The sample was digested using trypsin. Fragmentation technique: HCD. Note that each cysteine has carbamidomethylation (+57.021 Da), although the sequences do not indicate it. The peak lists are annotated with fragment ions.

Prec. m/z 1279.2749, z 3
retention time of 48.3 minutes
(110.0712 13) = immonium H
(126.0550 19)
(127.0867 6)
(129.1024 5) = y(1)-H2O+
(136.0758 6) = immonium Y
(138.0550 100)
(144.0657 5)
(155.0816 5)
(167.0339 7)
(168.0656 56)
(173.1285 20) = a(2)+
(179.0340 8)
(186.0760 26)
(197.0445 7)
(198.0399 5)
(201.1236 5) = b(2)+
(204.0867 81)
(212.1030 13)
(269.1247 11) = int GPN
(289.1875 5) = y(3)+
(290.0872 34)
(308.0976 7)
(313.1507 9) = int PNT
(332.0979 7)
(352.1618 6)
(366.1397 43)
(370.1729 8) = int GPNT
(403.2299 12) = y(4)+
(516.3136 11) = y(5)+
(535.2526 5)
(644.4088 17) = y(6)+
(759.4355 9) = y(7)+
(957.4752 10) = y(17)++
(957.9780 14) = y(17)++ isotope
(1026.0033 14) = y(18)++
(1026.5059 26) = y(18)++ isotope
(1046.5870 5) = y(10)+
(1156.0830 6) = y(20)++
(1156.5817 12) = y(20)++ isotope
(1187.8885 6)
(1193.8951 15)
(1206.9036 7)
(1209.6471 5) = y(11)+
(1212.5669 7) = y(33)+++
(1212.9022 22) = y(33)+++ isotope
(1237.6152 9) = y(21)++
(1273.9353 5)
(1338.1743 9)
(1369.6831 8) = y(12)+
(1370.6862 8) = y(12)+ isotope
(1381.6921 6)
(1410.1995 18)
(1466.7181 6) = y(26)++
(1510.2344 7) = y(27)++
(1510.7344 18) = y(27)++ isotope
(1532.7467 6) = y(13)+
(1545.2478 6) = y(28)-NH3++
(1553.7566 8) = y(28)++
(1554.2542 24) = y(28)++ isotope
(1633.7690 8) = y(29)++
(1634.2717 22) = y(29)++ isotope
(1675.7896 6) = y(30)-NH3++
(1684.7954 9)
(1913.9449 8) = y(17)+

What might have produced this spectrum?
- SLGPNTCSSNGSSLYFIHGPNLYCYSSIDKLNAAK 0.99